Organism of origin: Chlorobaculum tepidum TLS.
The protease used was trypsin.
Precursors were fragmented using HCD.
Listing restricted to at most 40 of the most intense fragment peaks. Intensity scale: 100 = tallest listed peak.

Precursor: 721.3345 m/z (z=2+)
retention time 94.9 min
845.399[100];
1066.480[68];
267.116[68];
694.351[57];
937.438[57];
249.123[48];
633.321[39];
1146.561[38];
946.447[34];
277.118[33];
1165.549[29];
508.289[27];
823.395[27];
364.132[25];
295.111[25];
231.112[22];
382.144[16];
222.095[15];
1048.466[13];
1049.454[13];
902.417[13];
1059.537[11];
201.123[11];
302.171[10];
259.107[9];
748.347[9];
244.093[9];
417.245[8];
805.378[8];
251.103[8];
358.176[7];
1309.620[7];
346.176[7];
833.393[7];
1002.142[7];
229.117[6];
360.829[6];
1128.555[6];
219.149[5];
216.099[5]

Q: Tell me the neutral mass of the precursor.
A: The m/z less the proton mass (1.00728), all multiplied by 2, is 1440.654 Da.

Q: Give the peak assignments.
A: 508.289 [y4+], 694.351 [y6+], 823.395 [y7+], 937.438 [y8+], 1066.480 [y9+], 1165.549 [y10+], 277.118 [b2+], 805.378 [y7-H2O+], 1048.466 [y9-H2O+], 1049.454 [y9-NH3+], 259.107 [b2-H2O+], 358.176 [b3-H2O+], 249.123 [a2+], 201.123 [internal-VE-CO], 216.099 [internal-EN-CO], 229.117 [internal-VE], 244.093 [internal-EN]

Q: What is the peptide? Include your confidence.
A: EFVENEGEFSVR - 99%
Probable co-eluting peptide: MYSLTPDSEIER, 2+, precursor 720.84. Ions: 295.111 [b2+], 382.144 [b3+], 417.245 [y3+], 633.321 [y5+], 748.347 [y6+], 845.399 [y7+], 946.447 [y8+], 1059.537 [y9+], 1146.561 [y10+], 1309.620 [y11+]